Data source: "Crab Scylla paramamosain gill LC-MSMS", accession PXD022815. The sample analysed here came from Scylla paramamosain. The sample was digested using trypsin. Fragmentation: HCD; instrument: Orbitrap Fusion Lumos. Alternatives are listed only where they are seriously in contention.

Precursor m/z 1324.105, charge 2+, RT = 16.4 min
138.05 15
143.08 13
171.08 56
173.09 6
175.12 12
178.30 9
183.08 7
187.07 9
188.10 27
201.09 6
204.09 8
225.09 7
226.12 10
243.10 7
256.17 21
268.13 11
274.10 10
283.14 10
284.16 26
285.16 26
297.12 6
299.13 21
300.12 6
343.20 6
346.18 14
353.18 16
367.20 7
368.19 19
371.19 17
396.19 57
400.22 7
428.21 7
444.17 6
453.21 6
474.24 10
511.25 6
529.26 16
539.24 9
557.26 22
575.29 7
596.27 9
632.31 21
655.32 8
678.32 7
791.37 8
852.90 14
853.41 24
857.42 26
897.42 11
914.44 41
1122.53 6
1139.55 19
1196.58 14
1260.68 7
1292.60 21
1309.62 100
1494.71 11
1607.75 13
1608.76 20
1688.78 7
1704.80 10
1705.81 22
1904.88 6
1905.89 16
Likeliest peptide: GEP[Oxidation]GLSGEP[Oxidation]SPP[Oxidation]GQP[Oxidation]GPQGPQGTQGNR
ID confidence: moderate, 70%
Could also be: none
Neutral mass: 2646.195 Da
Peak labels: 143.08 -> int. P[Oxidation]G-CO; 171.08 -> int. P[Oxidation]G; 173.09 -> int. P[Oxidation]S-CO; 175.12 -> y1; 183.08 -> int. P[Oxidation]S-H2O; 187.07 -> b2; 201.09 -> int. P[Oxidation]S; 225.09 -> int. EP[Oxidation]-H2O; 226.12 -> int. PQ; 243.10 -> int. EP[Oxidation]; 268.13 -> int. PP[Oxidation]G; 274.10 -> int. SGE; 283.14 -> int. GPQ; 284.16 -> int. P[Oxidation]GL; 299.13 -> int. P[Oxidation]GQ; 300.12 -> b3; 346.18 -> y3; 371.19 -> int. P[Oxidation]GLS; 396.19 -> int. PP[Oxidation]GQ; 428.21 -> int. P[Oxidation]GLSG; 453.21 -> int. P[Oxidation]GPQG; 474.24 -> y4; 529.26 -> a6; 539.24 -> b6-H2O; 557.26 -> b6; 575.29 -> y5; 596.27 -> b7-H2O; 632.31 -> y6; 655.32 -> y13++; 852.90 -> y17++; 853.41 -> y17++ isotope; 857.42 -> y8; 897.42 -> y9-NH3; 914.44 -> y9; 1122.53 -> y11-NH3; 1139.55 -> y11; 1196.58 -> y12; 1292.60 -> y13-NH3; 1309.62 -> y13; 1494.71 -> y15; 1607.75 -> y16; 1608.76 -> y16 isotope; 1704.80 -> y17; 1904.88 -> y19